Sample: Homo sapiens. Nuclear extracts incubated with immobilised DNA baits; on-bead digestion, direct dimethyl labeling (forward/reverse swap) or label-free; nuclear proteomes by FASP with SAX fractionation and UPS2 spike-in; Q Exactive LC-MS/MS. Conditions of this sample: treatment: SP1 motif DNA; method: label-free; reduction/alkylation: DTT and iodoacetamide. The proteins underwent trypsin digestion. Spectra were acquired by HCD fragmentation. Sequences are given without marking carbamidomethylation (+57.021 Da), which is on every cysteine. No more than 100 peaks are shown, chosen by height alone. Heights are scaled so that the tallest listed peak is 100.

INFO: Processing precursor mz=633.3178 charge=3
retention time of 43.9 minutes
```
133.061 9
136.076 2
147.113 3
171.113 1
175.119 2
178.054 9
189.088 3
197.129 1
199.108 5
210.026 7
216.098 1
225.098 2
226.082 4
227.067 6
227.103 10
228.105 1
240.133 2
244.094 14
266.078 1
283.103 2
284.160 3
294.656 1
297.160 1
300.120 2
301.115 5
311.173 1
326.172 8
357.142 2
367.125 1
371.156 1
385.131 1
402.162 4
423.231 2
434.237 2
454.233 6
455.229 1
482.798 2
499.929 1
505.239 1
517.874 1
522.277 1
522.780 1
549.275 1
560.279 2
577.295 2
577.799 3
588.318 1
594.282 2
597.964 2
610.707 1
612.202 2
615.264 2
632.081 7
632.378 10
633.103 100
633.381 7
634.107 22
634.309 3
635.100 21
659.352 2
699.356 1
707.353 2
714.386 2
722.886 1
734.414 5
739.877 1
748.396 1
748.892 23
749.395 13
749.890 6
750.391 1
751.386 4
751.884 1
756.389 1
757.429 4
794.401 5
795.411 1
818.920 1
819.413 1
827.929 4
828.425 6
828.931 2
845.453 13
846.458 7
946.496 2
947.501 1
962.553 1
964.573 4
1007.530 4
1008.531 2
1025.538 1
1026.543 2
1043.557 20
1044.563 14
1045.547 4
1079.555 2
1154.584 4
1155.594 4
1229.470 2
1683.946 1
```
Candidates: {"DQGTPEVQPTPAKDTWK": "firm, 99%"}
Calculated monoisotopic mass: 1896.9218 Da
Bond coverage: 10 of 16
Stretches of unproven order: D1-Q2, P5-Q8, A12-K13, T15-W16
Fragment matches:
* 147.113 = y1
* 171.113 = int TP-CO
* 199.108 = int TP
* 216.098 = a2
* 226.082 = b2-H2O
* 227.067 = b2-NH3
* 227.103 = int PE
* 228.105 = int PE iso1
* 244.094 = b2
* 283.103 = b3-H2O
* 301.115 = b3
* 326.172 = int PEV
* 385.131 = b4-NH3
* 402.162 = b4
* 423.231 = y7(2+)
* 434.237 = y3
* 454.233 = int PEVQ
* 522.277 = y9(2+)
* 522.780 = y9(2+) iso1
* 549.275 = y4
* 577.295 = y10-H2O(2+)
* 577.799 = y10-NH3(2+)
* 659.352 = y5-H2O
* 739.877 = y13-H2O(2+)
* 748.396 = y6
* 748.892 = y13(2+)
* 749.395 = y13(2+) iso1
* 749.890 = y13(2+) iso2
* 750.391 = y13(2+) iso3
* 818.920 = y15-H2O(2+)
* 819.413 = y15-NH3(2+)
* 827.929 = y15(2+)
* 828.425 = y7-NH3
* 845.453 = y7
* 846.458 = y7 iso1
* 946.496 = y8
* 947.501 = y8 iso1
* 1025.538 = y9-H2O
* 1026.543 = y9-NH3
* 1043.557 = y9
* 1044.563 = y9 iso1
* 1154.584 = y10-NH3
* 1155.594 = y10-NH3 iso1